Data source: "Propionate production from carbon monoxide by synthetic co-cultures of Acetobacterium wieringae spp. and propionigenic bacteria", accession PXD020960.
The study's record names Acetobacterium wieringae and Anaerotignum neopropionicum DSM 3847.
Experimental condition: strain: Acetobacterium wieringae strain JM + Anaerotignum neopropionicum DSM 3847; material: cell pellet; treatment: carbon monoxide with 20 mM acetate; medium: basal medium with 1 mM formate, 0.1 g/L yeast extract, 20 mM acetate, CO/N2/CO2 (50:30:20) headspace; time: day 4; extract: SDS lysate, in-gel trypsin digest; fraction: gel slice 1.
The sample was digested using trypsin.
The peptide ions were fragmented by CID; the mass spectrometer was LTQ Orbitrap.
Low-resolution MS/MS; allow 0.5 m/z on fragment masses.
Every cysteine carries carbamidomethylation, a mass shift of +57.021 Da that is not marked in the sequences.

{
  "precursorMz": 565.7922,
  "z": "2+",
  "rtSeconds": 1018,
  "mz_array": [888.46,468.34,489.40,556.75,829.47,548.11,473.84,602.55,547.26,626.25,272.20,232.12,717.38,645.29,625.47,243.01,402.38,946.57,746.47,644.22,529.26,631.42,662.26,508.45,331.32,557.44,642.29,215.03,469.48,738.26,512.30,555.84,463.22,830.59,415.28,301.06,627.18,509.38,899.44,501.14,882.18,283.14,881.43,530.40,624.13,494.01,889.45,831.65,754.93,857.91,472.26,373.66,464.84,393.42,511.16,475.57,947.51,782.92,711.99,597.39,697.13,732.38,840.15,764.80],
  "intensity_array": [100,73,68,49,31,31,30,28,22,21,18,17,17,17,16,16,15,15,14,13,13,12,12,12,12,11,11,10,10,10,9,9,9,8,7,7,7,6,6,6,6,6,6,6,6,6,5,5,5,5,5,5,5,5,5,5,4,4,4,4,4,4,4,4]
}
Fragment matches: 215.03 a2 or y2-NH3 | 232.12 y2 | 243.01 b2 | 272.20 a3 | 331.32 y3 | 402.38 y4 | 472.26 y5-NH3 | 489.40 y5 | 511.16 b5-H2O | 512.30 b5-NH3 | 529.26 b5 | 530.40 b5 isotope | 556.75 parent-H2O²⁺ | 602.55 y6 | 642.29 b6 | 717.38 y7 | 881.43 b9-H2O | 888.46 y9 | 889.45 y9 isotope | 899.44 b9
Candidates, best first:
1. LEGNDISAVGR	confident, 99%
PTMs: none
Matched intensity: 45%
Bond coverage: 7 of 10
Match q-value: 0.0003
Protein: DNA gyrase subunit A (gyrA, A0ABY6HED1)
Protein positions: 775-785